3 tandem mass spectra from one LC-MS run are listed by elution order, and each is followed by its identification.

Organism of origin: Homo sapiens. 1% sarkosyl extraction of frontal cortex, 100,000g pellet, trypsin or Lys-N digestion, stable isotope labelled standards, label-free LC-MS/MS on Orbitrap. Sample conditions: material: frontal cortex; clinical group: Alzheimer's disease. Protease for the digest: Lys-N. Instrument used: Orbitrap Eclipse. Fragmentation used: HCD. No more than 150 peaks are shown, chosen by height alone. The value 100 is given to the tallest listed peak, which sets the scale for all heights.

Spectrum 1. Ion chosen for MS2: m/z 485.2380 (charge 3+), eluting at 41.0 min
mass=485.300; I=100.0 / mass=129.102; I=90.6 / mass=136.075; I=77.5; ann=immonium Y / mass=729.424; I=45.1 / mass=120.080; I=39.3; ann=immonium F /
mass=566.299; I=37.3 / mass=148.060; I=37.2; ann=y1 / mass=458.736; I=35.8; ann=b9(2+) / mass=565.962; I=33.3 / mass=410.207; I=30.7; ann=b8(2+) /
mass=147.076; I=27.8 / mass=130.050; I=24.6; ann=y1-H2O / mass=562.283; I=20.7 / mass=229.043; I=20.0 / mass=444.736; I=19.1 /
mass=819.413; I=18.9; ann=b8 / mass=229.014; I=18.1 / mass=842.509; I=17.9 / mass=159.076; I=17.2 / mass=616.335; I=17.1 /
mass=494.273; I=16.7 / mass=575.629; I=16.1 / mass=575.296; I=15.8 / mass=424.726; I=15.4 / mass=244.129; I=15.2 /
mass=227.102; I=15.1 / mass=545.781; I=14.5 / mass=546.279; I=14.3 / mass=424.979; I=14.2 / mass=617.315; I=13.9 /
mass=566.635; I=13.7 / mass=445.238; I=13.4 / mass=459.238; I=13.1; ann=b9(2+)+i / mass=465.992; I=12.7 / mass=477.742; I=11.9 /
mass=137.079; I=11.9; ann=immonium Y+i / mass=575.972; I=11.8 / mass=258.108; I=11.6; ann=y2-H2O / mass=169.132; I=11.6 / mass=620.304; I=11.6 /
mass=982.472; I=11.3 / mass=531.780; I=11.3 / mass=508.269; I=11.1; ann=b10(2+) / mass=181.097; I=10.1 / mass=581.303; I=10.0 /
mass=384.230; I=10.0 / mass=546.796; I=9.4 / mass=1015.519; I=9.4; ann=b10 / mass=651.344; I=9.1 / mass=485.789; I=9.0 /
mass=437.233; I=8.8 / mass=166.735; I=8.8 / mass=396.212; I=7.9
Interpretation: KGRASDGFPVYQE - very likely, 90%
Modifications: none; Chemical formula: C64H96N18O21; Mass error: -5.2 ppm; Matched intensity: 28%; Source protein: Ankyrin repeat and MYND domain-containing protein 2 (ANKMY2, Q8IV38)

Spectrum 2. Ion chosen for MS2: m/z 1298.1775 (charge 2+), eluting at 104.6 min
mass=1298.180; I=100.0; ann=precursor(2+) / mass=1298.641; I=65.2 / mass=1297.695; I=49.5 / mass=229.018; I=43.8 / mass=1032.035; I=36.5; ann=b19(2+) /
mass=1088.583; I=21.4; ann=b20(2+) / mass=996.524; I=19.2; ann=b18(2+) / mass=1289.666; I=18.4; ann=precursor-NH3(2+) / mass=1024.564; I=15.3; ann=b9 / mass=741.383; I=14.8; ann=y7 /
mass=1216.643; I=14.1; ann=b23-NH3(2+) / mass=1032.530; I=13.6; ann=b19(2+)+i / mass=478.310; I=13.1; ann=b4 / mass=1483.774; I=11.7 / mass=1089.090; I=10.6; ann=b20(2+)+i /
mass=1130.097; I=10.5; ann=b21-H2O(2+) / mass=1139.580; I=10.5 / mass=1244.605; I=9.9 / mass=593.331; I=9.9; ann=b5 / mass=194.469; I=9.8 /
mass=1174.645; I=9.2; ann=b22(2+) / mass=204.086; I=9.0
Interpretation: KVIHDNFGIVEGLMTTVHAITATQ - very likely, 90%
Modifications: none; Chemical formula: C115H187N31O35S; Mass error: -4.7 ppm; Matched intensity: 59%; Source protein: Glyceraldehyde-3-phosphate dehydrogenase (GAPDH, P04406)

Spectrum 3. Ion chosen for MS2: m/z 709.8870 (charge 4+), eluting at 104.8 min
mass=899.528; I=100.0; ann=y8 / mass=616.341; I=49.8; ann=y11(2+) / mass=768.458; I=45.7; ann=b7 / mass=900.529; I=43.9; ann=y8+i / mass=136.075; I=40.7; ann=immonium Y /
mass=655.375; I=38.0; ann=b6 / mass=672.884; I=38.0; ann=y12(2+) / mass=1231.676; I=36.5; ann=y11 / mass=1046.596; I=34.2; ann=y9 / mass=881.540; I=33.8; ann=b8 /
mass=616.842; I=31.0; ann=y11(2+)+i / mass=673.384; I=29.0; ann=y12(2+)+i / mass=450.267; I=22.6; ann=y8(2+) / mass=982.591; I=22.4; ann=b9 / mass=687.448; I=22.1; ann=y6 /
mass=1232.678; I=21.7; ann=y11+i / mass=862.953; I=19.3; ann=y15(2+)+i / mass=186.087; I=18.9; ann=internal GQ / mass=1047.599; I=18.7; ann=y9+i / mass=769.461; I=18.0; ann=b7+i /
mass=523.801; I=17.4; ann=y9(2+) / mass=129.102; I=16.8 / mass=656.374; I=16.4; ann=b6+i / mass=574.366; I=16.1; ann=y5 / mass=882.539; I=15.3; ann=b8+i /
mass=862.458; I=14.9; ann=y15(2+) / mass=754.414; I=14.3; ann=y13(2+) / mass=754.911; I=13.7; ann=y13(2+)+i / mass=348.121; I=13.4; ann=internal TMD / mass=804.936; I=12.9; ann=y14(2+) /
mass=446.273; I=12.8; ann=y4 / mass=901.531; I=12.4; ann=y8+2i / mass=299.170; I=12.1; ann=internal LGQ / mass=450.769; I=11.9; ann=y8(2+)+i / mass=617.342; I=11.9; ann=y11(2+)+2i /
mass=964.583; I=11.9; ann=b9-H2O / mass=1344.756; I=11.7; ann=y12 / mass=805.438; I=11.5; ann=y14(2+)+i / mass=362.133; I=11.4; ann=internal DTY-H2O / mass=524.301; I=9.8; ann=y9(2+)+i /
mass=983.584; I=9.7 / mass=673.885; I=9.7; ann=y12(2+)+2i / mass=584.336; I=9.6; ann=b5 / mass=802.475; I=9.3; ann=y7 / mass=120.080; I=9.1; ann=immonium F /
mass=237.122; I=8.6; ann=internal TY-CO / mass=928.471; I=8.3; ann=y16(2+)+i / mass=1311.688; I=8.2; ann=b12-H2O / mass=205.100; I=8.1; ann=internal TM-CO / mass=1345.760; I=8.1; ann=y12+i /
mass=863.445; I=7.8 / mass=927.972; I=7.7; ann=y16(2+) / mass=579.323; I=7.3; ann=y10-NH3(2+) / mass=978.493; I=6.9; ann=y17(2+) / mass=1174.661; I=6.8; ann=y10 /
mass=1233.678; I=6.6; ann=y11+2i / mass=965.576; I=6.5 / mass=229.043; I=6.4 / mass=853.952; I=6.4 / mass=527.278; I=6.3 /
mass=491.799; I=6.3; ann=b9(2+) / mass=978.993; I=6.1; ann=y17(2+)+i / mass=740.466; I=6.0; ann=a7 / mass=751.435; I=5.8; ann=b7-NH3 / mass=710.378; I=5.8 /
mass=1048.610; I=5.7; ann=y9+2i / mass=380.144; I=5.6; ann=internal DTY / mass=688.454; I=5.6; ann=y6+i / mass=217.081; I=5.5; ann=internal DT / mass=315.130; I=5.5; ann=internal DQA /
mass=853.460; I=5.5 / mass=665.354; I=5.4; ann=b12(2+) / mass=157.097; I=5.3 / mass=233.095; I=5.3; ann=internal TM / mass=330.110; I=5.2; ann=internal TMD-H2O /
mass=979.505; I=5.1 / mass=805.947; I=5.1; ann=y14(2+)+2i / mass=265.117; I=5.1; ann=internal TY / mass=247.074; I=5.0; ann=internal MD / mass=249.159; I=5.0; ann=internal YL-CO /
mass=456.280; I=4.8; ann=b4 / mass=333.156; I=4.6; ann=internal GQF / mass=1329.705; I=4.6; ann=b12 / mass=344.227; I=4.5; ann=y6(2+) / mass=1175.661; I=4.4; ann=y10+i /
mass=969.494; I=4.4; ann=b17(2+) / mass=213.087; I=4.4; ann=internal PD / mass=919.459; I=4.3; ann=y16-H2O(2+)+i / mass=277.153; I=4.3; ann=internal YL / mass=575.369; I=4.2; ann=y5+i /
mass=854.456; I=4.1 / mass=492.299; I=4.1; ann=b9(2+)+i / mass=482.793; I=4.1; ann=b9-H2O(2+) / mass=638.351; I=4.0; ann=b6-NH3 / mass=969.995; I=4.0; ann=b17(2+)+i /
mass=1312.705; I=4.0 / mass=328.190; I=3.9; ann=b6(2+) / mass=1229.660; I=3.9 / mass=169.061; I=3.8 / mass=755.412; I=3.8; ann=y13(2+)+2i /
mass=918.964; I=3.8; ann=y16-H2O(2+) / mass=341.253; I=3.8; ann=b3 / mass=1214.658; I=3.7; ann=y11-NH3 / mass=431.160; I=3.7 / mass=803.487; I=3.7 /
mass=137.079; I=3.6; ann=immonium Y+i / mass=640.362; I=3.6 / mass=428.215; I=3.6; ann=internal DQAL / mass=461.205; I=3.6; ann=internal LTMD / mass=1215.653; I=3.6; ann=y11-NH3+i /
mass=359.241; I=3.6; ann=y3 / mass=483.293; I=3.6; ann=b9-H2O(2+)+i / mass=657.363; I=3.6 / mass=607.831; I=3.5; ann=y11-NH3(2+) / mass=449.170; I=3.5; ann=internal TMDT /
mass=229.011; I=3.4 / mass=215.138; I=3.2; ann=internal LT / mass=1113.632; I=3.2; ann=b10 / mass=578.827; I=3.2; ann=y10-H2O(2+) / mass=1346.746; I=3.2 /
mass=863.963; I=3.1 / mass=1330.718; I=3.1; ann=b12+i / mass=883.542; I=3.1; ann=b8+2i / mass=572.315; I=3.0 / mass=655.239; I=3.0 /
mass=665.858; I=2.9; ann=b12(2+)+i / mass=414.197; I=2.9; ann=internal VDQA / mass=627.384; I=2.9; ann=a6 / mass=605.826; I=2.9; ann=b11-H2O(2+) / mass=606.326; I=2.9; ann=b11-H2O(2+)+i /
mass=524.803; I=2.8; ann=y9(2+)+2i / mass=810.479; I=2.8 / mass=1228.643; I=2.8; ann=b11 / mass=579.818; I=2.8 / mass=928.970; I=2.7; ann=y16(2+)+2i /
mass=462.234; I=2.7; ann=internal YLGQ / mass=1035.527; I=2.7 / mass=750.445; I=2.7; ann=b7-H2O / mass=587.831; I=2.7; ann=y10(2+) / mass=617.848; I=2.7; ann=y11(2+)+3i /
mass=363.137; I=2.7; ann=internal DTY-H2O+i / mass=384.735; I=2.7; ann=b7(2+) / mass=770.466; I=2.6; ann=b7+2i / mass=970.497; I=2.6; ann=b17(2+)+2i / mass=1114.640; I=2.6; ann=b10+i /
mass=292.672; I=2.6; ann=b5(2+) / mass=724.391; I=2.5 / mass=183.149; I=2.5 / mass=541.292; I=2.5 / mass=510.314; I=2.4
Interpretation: KLVDQALLTMDTYLGQFPDIKSRIA - near certain, 99%
Modifications: none; Chemical formula: C128H210N32O38S; Mass error: -0.5 ppm; Matched intensity: 90%; Source protein: Myc box-dependent-interacting protein 1 (BIN1, O00499)